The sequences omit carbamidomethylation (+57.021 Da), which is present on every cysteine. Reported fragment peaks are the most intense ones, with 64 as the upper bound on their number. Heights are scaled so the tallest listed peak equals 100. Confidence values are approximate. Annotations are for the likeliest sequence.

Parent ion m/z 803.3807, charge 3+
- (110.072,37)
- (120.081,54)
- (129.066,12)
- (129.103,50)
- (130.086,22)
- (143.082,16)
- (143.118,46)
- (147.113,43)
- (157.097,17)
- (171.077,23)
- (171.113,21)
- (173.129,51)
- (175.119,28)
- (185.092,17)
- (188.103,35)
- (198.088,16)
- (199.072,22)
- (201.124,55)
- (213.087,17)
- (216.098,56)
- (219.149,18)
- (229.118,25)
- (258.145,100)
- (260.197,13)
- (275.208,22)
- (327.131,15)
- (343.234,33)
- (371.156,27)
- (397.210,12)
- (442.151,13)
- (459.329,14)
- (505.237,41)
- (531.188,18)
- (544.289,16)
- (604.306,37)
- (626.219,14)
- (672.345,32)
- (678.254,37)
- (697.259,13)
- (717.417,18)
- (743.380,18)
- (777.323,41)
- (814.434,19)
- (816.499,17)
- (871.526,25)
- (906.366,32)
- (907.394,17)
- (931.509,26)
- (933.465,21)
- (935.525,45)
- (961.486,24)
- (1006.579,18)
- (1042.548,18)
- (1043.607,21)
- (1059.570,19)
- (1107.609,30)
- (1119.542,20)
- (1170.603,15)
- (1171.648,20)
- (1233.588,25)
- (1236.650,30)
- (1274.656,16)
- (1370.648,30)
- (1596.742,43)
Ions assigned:
ion	m/z
imm(F)	120.081
y_1-H2O	129.103
y_1-NH3	130.086
y_1	147.113
a_2	157.097
b_2	185.092
y_2	275.208
b_4	371.156
y_4	459.329
b_5	531.188
b_6	678.254
y_6	717.417
y_13-NH3 2+	743.380
b_7	777.323
b_8	906.366
y_8	931.509
y_9-NH3	1042.548
y_9	1059.570
y_10-NH3	1170.603
y_11	1274.656
First choice: PSGECFVEVESQQDVEEALKK, 99%
PTMs: only the fixed ones | Chemical formula: C102H162N26O39S | Cleavages seen: 13 of 20 | Stretches of unproven order: P1-S2, G3-E4, V9-E10, S11-Q12, D14-V15, A18-L19

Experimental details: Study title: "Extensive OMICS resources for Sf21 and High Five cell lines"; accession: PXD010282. Species listed for the study: Spodoptera frugiperda and Trichoplusia ni. Sample details: strain: Sf21; material: cells; extract: tryptic peptides, high pH reversed-phase prefractionated; method: MaxQuant Andromeda peak list, HCD FTMS. The protein sample was treated with trypsin for digestion. These are deconvoluted peaks, so an ion of higher charge, the precursor included, can appear at its 1+ m/z.